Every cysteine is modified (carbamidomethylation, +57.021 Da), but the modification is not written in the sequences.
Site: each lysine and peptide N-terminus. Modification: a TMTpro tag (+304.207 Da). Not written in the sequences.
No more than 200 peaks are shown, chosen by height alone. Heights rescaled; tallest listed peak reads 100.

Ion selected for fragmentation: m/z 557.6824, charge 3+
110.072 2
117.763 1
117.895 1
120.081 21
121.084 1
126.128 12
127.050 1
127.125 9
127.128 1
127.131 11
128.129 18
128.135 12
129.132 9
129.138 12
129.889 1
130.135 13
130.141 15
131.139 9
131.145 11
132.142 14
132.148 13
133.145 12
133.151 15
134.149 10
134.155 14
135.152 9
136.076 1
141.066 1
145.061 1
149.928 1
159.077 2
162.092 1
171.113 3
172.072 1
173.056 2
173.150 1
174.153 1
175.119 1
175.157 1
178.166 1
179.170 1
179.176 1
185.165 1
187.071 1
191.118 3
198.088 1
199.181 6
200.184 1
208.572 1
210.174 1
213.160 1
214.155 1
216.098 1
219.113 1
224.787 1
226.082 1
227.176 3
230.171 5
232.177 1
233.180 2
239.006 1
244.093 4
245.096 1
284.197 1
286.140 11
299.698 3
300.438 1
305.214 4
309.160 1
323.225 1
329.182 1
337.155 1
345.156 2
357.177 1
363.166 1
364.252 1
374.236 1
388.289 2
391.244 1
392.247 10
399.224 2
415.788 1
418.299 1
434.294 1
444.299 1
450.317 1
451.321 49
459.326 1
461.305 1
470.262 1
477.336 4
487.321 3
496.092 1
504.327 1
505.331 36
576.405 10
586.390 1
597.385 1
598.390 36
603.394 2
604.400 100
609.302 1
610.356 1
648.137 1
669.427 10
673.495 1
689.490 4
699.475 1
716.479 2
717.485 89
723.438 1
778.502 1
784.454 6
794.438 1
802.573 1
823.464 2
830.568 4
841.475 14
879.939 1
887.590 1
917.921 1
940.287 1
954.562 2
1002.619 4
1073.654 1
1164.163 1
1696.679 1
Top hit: SLVLIGDAFK 0.99
Matched intensity: 93%
Bond coverage: 9 of 9
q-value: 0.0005
Protein: Myomesin-2 (MYOM2, P54296)
Organism: Homo sapiens
Observed mass: 1670.025 Da
Specificity: one end was not made by the enzyme
Assigned peaks: immonium F = 120.081 | immonium F+i = 121.084 | reporter ion = 126.128 | reporter ion = 127.125 | reporter ion = 127.128 | reporter ion = 127.131 | reporter ion = 128.129 | reporter ion = 128.135 | reporter ion = 129.132 | reporter ion = 129.138 | reporter ion = 130.135 | reporter ion = 130.141 | reporter ion = 131.139 | reporter ion = 131.145 | reporter ion = 132.142 | reporter ion = 132.148 | reporter ion = 133.145 | reporter ion = 133.151 | reporter ion = 134.149 | reporter ion = 134.155 | reporter ion = 135.152 | int GD-CO = 145.061 | int DA-CO = 159.077 | int IG = 171.113 | int GD = 173.056 | int LV-CO = 185.165 | int DA = 187.071 | int AF-CO = 191.118 | int LI-CO = 199.181 | int LI-CO+i = 200.184 | int LV = 213.160 | int AF = 219.113 | int LI = 227.176 | int GDA = 244.093 | int GDA+i = 245.096 | int LIG = 284.197 | int IGD = 286.140 | y2^2 = 299.698 | intact tag = 305.214 | int IGDA = 357.177 | a1 = 364.252 | b1 = 392.247 | int LIGD = 399.224 | y1-NH3 = 434.294 | y1 = 451.321 | a2 = 477.336 | b2-H2O = 487.321 | b2 = 505.331 | a3 = 576.405 | b3-H2O = 586.390 | y2 = 598.390 | b3 = 604.400 | y3 = 669.427 | a4 = 689.490 | b4-H2O = 699.475 | b4 = 717.485 | y4 = 784.454 | a5 = 802.573 | y5-H2O = 823.464 | b5 = 830.568 | y5 = 841.475 | b6 = 887.590 | y6 = 954.562 | b7 = 1002.619 | b8 = 1073.654

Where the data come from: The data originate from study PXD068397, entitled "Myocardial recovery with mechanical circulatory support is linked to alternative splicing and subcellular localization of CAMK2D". The sample material stems from Homo sapiens. Heart tissue reduced/alkylated (TCEP, chloroacetamide), SP3 Lys-C/trypsin digestion, TiO2 then Fe-NTA phosphopeptide enrichment, TMTpro labelling, high-pH reversed-phase fractionation into 12 fractions, nanoLC C18 on Q Exactive HF-X, DDA top15 HCD. Cleavage enzyme: trypsin. Instrument = Q Exactive HF-X. Fragments with a clear isotope pattern were recalculated as singly charged ions.